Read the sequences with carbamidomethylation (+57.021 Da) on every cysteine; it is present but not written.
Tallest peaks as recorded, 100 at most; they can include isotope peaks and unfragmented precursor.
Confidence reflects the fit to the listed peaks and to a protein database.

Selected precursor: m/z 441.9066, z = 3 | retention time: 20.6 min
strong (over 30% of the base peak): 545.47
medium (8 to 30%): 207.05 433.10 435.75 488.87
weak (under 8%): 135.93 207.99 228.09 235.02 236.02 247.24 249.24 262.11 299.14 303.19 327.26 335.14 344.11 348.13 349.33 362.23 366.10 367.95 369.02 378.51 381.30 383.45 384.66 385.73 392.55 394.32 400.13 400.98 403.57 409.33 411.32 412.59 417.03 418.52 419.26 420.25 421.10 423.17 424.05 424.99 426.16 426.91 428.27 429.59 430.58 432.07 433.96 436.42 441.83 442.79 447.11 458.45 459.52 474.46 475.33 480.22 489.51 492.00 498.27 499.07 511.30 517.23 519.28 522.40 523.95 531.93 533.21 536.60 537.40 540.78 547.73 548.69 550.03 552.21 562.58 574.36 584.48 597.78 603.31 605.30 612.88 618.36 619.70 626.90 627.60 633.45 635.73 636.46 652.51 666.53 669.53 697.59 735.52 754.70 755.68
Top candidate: AYLNTNKPQFK (99%)
Formula: C61H94N16O17; Theoretical neutral mass: 1322.6983 Da; Cleavages seen: 4 of 10
Assignments: 135.93 is imm. Y, 207.05 is a2, 235.02 is b2, 418.52 is y10³⁺, 432.07 is y7²⁺, 488.87 is y8²⁺, 545.47 is y9²⁺, 626.90 is y10²⁺

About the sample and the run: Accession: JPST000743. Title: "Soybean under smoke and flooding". Recorded for this sample: organism: Glycine max. Protease used: trypsin. The instrument in this experiment was LTQ Orbitrap. MS2 resolution: low (0.5 m/z tolerance).